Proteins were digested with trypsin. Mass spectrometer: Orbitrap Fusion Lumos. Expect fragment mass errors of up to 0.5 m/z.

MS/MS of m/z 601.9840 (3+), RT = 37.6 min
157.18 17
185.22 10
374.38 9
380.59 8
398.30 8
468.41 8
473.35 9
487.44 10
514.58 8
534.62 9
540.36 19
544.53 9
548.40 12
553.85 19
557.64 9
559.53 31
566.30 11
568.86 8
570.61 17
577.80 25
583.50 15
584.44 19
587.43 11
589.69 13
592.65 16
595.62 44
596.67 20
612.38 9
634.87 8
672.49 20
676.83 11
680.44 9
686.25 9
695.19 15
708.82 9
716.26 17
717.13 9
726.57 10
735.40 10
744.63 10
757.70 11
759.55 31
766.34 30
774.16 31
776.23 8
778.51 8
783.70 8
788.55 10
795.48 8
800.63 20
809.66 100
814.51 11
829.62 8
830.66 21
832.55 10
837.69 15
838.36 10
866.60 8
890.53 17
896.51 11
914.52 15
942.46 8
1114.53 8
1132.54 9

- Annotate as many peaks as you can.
  y(3) (374.38) | y(5) or y(16)(3+) (559.53) | a(6) (584.44) | b(6) (612.38) | y(6) (672.49) | y(13)(2+) (695.19) | b(14)(2+) (716.26) | b(7) (726.57) | y(7) (759.55) | b(8)-H2O (795.48) | y(15)(2+) (809.66) | y(8) (890.53) | b(9)-H2O (896.51) | b(9) (914.52) | b(11) (1132.54)

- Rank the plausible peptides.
  KGETPVNSTMSIGQARK [very strong, 99%]

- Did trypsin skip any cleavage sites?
  2 skipped, after K1 and R16.

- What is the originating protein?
  Guanine nucleotide-binding protein subunit gamma (GNG3, A0A6J0TZN0), residues 2 to 18.

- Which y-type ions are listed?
  y3, y6, y7, y8, y13 and y15.

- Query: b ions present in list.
  b6, b7, b9, b11 and b14.